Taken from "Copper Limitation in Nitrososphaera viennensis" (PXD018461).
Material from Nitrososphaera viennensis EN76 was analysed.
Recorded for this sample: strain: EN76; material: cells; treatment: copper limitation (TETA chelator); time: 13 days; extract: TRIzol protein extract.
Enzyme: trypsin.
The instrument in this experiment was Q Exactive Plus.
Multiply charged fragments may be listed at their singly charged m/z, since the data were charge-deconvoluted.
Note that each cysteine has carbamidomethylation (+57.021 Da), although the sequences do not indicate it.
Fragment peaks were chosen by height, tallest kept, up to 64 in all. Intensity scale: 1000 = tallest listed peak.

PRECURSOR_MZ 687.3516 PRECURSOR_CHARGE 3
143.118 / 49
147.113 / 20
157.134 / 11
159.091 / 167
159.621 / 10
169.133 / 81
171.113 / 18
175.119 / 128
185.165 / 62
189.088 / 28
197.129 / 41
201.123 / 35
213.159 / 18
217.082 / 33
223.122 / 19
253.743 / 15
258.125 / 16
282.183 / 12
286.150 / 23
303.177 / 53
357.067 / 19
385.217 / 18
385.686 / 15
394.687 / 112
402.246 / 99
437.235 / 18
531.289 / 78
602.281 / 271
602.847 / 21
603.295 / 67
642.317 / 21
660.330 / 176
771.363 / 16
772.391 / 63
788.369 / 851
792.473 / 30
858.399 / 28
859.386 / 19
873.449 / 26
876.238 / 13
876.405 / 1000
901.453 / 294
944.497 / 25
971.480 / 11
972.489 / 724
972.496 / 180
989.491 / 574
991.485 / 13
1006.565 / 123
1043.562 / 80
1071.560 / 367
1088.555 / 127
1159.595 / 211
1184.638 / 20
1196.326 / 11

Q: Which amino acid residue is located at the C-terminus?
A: R, arginine.

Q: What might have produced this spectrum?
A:
- RSGSVDWLAVISEEEVQR | 99%

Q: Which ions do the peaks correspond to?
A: 175.119 is y1; 303.177 is y2; 402.246 is y3; 531.289 is y4; 660.330 is y5; 876.405 is y7; 989.491 is y8; 1088.555 is y9; 1159.595 is y10; 788.369 is b7; 394.687 is b7²⁺; 901.453 is b8; 972.489 is b9; 1071.560 is b10; 1184.638 is b11; 286.150 is y2-NH3; 385.217 is y3-NH3; 642.317 is y5-H2O; 771.363 is y6-H2O; 858.399 is y7-H2O; 859.386 is y7-NH3; 971.480 is y8-H2O; 385.686 is b7-H2O²⁺; 944.497 is a9; 1043.562 is a10; 143.118 is int AV-CO; 171.113 is int AV; 185.165 is int VI-CO; 189.088 is int SE-CO; 201.123 is int IS; 213.159 is int VI; 217.082 is int SE; 159.091 is immonium W

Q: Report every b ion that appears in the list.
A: b7, b8, b9, b10 and b11.

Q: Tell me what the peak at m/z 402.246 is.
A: That's y3 at m/z 402.246, in other words the last 3 residues (VQR), charge 1+.